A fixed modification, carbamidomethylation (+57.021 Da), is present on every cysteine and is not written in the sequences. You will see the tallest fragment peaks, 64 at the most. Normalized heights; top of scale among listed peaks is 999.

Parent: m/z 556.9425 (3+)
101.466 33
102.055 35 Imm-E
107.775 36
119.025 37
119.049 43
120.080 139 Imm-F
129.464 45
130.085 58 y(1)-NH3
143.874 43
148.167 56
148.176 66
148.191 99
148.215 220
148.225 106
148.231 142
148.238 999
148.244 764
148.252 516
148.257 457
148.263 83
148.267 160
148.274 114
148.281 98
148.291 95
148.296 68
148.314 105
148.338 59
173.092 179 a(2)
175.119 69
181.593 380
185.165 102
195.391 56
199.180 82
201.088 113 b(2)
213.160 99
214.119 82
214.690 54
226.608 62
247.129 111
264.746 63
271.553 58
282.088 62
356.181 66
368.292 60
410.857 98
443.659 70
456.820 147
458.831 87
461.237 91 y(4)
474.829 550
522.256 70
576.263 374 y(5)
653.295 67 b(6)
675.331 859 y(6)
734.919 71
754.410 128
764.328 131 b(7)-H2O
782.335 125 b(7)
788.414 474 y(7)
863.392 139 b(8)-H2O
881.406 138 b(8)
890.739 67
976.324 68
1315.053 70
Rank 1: AETFGFEVIVDDAQK (prob. 99%)
Elemental formula: C75H113N17O26 | Theoretical neutral mass: 1667.8043 Da | Intensity explained: 29% | Backbone bonds with an ion: 7 of 14 | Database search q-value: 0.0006

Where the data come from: Protease: trypsin. Measurements were performed with Orbitrap Eclipse as the instrument.